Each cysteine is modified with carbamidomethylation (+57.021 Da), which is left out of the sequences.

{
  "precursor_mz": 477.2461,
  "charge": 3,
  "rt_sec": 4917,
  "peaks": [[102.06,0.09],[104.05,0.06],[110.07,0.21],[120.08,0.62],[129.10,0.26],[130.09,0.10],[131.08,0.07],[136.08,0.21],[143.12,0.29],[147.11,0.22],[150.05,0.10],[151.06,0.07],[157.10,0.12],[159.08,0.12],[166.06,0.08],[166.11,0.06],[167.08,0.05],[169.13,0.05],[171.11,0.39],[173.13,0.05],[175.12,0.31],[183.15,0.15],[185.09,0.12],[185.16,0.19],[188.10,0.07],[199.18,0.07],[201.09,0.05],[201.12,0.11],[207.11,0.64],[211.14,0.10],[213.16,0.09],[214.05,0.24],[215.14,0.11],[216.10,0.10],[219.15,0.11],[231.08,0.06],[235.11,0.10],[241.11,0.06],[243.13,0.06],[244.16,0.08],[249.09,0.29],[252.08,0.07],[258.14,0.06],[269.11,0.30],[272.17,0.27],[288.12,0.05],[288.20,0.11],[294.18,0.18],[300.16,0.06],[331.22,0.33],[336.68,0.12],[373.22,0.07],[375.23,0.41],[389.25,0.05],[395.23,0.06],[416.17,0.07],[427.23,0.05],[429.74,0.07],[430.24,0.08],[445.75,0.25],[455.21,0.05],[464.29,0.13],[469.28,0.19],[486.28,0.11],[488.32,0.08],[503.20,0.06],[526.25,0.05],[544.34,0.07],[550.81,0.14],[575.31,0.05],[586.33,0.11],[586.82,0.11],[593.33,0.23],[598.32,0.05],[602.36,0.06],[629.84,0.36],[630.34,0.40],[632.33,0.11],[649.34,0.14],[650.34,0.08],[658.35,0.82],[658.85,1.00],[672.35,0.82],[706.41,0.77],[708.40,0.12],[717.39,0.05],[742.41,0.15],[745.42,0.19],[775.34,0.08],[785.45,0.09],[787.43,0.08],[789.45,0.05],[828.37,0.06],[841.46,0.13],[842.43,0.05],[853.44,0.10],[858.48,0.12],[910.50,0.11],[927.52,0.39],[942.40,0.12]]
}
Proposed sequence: SFMHPIDNLSIR
P(correct): 0.99
Chemical formula: C63H100N18O18S | Theoretical neutral mass: 1428.7184 Da | Cleavages seen: 8 of 11 | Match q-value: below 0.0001 | From protein: SMODS-associated and fused to various effectors domain-containing protein (RL2182, Q1MH92)
Fragment annotation:
y1: 175.12
y2: 288.20
y3: 375.23
y4: 488.32
y5: 602.36
y6: 717.39
y8: 927.52
b2: 235.11
b4: 503.20
b7: 828.37
b8: 942.40
y8-17: 910.50
a2: 207.11
internal FMH: 416.17
M immonium: 104.05
H immonium: 110.07
F immonium: 120.08

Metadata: The proteins were cleaved with trypsin. Spectra from Orbitrap Exploris 480, fragmentation method HCD.